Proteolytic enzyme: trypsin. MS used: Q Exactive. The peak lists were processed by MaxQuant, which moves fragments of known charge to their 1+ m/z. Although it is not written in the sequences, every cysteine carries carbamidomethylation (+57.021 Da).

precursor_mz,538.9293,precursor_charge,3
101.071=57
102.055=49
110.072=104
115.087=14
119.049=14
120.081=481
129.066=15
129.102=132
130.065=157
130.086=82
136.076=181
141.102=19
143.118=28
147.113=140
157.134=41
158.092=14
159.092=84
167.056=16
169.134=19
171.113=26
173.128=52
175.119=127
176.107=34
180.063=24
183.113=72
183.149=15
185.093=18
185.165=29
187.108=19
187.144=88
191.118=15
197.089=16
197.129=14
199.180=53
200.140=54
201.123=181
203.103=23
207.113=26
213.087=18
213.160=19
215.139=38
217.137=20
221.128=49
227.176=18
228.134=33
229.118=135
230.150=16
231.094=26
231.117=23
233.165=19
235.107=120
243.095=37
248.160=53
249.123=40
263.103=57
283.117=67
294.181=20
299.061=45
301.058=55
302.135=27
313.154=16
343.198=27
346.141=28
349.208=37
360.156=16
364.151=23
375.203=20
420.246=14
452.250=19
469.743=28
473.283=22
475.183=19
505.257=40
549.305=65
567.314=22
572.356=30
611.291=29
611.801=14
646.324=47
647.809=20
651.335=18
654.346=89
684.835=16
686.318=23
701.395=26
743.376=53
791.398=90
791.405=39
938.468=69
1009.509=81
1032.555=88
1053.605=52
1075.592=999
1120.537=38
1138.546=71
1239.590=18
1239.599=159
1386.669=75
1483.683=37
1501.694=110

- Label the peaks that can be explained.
  147.113  y(1) +K
248.160  y(2) +T
349.208  y(3) +T
420.246  y(4) +A
567.314  y(5) +F
654.346  y(6) +S
791.405  y(7) +H
938.468  y(8) +F
469.743  y(8) 2+
1009.509  y(9) +A
505.257  y(9) 2+
1138.546  y(10) +E
1239.599  y(11) +T
1386.669  y(12) +F
1501.694  y(13) +D
229.118  b(2) +ID
129.102  y(1)-H2O
130.086  y(1)-NH3
230.150  y(2)-H2O
549.305  y(5)-H2O
1120.537  y(10)-H2O
684.835  y(12)-H2O 2+
1483.683  y(13)-H2O
201.123  a(2)
302.135  internal TEA
346.141  internal DFT-H2O
364.151  internal DFT
102.055  imm. E
110.072  imm. H
120.081  imm. F

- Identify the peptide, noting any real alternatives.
  IDFTEAFHSFATTK (very high)

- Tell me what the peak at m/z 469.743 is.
  m/z 469.743 is labelled y(8) 2+, which refers to the last 8 residues (FHSFATTK), charge 2+.

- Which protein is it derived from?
  Lysosome membrane protein 2a (scarb2a, Q8JGR8), residues 478 to 491.

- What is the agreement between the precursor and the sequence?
  Taking 538.9315 as the calculated m/z, the error equals -4.0 ppm.